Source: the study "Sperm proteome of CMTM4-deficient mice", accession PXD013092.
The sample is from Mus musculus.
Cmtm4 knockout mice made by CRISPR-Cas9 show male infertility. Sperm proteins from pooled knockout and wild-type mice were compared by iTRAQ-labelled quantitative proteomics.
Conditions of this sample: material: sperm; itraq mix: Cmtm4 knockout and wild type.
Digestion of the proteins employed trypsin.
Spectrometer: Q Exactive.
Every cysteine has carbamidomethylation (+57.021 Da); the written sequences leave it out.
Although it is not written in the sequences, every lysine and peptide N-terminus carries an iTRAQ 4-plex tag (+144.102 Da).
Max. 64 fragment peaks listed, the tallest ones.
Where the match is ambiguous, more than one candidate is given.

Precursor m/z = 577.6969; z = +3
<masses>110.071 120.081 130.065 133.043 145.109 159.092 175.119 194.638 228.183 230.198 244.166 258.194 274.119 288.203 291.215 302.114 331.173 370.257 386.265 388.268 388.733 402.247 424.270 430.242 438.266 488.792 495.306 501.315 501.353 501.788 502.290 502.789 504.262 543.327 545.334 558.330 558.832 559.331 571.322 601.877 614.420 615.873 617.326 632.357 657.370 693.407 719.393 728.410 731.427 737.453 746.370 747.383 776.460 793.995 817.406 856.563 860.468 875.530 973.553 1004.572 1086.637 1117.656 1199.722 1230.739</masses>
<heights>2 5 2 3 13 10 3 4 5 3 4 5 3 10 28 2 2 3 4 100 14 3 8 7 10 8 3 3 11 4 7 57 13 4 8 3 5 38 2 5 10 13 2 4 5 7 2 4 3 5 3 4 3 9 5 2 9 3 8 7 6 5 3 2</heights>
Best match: LMDKVELLLPK (confidence 0.99)
Modifications: only the fixed ones
Calculated mass: 1730.0741 Da
Mass error: -3.0 ppm
Share of listed intensity explained: 64%
Backbone bonds with an ion: 9 of 10
Protein match: Mitochondrial pyruvate carrier 2 (Mpc2, Q9D023)
Residues: 16-26
Neutral mass: 1730.069 Da
Marked peaks: y2 (388.268); b6++ (502.789); b7++ (559.331); y1 (291.215); b4++ (388.733); b3 (504.262); whole tag (145.109); b8++ (615.873); y3 (501.353); y8++ (614.420); b5++ (438.266); b6 (1004.572); b7 (1117.656); y10++ (737.453); b1 (258.194); y2++ (194.638); a1 (230.198); b4 (776.460); b5 (875.530); y2-H2O (370.257); int(KVE) (501.315); b8 (1230.739); y6 (856.563)